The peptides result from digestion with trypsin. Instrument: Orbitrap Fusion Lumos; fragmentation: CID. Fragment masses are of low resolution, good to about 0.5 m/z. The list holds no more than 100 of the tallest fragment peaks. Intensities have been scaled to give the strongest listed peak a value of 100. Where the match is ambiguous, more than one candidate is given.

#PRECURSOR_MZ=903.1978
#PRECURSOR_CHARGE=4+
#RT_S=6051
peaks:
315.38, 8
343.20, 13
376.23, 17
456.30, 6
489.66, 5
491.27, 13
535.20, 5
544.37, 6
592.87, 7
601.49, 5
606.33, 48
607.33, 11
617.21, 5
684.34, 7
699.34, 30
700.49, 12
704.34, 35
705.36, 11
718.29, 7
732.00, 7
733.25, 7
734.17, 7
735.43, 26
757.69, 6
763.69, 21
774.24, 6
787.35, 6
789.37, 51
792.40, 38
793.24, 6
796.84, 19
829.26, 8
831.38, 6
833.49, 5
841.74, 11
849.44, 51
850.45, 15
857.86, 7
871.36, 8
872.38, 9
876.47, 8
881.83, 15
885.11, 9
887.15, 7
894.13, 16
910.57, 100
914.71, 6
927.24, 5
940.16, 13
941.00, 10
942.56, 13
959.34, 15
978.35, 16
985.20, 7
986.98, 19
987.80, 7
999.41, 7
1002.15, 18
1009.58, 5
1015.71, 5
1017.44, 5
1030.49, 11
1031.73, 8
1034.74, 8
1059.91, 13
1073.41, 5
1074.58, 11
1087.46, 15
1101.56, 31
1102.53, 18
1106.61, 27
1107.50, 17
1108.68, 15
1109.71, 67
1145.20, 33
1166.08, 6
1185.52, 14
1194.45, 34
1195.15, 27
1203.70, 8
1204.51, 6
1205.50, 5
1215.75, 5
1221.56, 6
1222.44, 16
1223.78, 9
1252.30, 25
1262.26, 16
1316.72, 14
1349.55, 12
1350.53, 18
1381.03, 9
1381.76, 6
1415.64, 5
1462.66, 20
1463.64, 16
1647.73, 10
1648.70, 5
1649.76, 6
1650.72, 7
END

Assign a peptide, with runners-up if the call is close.
[TMT6plex]-QAEC[Carbamidomethyl]APGSGPMFK[TMT6plex]PTTVAVDEEGGEDDK[TMT6plex], probability 0.99

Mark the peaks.
b(13)++ = 910.57, b(17)++ = 1109.71, b(5) = 789.37, y(6) = 849.44, y(3) = 606.33, y(5) = 792.40, b(19)++ = 1194.45, b(18)++ = 1145.20, y(4) = 735.43, b(20)++ = 1252.30, b(12) = 1462.66, y(13)++ = 796.84, y(1) = 376.23, y(8) = 1107.50, y(7) = 978.35, y(19)++ = 1262.26, b(12) isotope = 1463.64, y(9) = 1222.44, y(6) isotope = 850.45, y(8) isotope = 1108.68, b(9) = 1087.46, b(21)++ = 1316.72, y(2) = 491.27, b(16)++ = 1059.91, y(3) isotope = 607.33, y(16)++ = 1074.58, b(8) = 1030.49, b(4) = 718.29, y(6)-H2O = 831.38, y(5) isotope = 793.24, b(15)++ = 1009.58

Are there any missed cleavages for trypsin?
No missed sites.

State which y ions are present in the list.
y1, y2, y3, y4, y5, y6, y7, y8, y9, y13, y16 and y19.